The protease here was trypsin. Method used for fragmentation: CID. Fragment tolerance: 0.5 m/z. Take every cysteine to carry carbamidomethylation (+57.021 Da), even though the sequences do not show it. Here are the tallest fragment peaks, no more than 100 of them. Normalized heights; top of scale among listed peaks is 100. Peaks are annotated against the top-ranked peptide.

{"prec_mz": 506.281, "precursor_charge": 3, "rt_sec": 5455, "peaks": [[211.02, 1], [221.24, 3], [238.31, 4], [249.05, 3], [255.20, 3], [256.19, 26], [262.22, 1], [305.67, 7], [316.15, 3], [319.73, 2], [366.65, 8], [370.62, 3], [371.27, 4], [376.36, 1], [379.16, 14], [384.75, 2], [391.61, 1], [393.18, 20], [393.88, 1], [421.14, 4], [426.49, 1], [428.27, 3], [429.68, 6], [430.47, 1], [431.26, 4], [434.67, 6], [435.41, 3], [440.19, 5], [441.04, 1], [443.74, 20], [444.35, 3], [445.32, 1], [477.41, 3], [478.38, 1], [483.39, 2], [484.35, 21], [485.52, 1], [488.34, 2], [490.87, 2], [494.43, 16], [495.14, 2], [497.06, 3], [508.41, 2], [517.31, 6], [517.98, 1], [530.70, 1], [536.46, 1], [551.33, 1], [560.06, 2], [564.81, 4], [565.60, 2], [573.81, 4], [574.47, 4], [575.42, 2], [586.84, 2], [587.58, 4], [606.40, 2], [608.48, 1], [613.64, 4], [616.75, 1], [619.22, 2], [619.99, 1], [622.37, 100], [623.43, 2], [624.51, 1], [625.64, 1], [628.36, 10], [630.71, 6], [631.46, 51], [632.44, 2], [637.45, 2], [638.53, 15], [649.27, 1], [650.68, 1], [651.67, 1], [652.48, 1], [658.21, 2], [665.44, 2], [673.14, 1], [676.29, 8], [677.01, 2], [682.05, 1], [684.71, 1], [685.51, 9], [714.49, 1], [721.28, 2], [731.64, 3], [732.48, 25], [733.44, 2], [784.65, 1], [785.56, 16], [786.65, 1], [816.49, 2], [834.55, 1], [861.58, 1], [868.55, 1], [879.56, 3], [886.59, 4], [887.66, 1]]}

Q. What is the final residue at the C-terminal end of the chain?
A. Lysine, symbol K.

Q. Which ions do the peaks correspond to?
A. 256.19: y2; 366.65: y6^2+; 371.27: y3; 393.18: b6^2+; 428.27: b3; 443.74: b7^2+; 484.35: y4; 485.52: y4 isotope; 517.31: b8^2+; 622.37: b10-18^2+; 628.36: y10^2+; 631.46: y5; 632.44: y5 isotope; 638.53: b5; 685.51: y11^2+; 732.48: y6; 733.44: y6 isotope; 785.56: b6; 786.65: b6 isotope; 879.56: y7; 886.59: b7; 887.66: b7 isotope

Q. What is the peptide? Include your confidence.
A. FNR[Label:13C(6)15N(4)]PIFTFIDTK[Label:13C(6)15N(2)]
Match confidence: 0.99
Alternatives: none

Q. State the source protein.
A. Acetyl-coenzyme A carboxylase carboxyl transferase subunit alpha (accA, A6QHN4), residues 146 to 157.

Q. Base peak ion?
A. The ion b10-18^2+ accounts for m/z 622.37: the first 10 residues (FNRPIFTFID), charge 2+ after loss of water.

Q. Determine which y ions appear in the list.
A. y2, y3, y4, y5, y6, y7, y10 and y11.

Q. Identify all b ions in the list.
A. b3, b5, b6, b7 and b8.